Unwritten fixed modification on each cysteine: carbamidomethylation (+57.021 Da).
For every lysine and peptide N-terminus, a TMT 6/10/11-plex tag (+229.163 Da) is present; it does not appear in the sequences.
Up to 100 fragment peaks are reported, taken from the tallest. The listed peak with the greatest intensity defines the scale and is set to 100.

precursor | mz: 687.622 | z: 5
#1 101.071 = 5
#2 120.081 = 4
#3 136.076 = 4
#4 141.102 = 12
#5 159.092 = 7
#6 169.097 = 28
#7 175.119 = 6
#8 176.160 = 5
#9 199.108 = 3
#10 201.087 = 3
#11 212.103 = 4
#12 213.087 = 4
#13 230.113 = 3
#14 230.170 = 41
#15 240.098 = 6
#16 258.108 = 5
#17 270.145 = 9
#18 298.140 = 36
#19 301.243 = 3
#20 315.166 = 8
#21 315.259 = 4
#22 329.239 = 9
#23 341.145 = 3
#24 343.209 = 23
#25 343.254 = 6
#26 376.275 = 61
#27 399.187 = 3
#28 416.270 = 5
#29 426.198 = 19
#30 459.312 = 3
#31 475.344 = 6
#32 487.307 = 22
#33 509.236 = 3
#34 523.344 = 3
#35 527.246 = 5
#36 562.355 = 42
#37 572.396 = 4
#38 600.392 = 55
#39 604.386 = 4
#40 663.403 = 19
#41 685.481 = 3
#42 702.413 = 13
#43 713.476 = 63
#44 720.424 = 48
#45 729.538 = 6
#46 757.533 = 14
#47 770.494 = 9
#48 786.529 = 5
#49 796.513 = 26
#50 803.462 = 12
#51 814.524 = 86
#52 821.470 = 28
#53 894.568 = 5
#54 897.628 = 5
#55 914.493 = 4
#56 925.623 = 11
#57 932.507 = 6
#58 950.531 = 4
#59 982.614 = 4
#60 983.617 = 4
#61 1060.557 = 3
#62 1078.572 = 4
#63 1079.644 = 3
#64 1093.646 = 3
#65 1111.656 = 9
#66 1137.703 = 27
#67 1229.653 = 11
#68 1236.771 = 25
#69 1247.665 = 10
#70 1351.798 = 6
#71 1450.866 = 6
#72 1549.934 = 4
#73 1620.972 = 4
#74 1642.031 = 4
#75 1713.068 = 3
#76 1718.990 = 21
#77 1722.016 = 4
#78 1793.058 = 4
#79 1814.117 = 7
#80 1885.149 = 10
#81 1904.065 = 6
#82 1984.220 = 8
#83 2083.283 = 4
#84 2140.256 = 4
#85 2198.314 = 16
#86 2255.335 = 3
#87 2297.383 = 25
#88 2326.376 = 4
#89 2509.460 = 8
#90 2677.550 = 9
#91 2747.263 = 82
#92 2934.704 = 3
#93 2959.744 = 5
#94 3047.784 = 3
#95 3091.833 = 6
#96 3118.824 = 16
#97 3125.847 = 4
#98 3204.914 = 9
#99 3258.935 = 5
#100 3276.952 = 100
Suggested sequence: IGKPAPDFKATAVVDGAFKEVK (confidence 0.99)
Modified residues: only the fixed ones | Chemical formula: C146[13C]20H270N31[15N]5O40 | Matched intensity: 27% | Residues the ladder does not order: G2-K3, P4-A5, P6-D7, F8-K9, F18-K19
Fragment matches: 376.28 y1 | 230.17 whole tag | 1137.70 b7 | 1236.77 y7 | 2297.38 y15 | 2198.31 b15 | 757.53 b3 | 925.62 b5 | 1885.15 b12 | 2677.55 y19 | 1984.22 b13 | 2509.46 y17 | 1814.12 b11 | 343.25 b1 | 729.54 a3 | 1351.80 y8 | 3091.83 y21 | 475.34 y2 | 1450.87 y9 | 897.63 a5 | 2959.74 b20 | 2326.38 b17 | 983.62 b13-H2O 2+ | 1722.02 y12 | 1620.97 y11 | 315.26 a1 | 604.39 y3 | 1642.03 b9 | 1549.93 y10 | 1793.06 y13 | 2083.28 b14 | 120.08 immonium F | 1713.07 b10 | 2255.34 b16

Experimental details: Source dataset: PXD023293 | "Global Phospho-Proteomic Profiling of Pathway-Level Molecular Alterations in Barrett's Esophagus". organism=Homo sapiens. Sample details: material: esophageal biopsy; multiplexed: Barrett's esophagus, paired adjacent normal and non-Barrett's control biopsies. Proteolytic enzyme: trypsin. The data come from Q Exactive HF-X. Peaks come from MaxQuant's processed lists, in which most multiply charged fragments are given as 1+.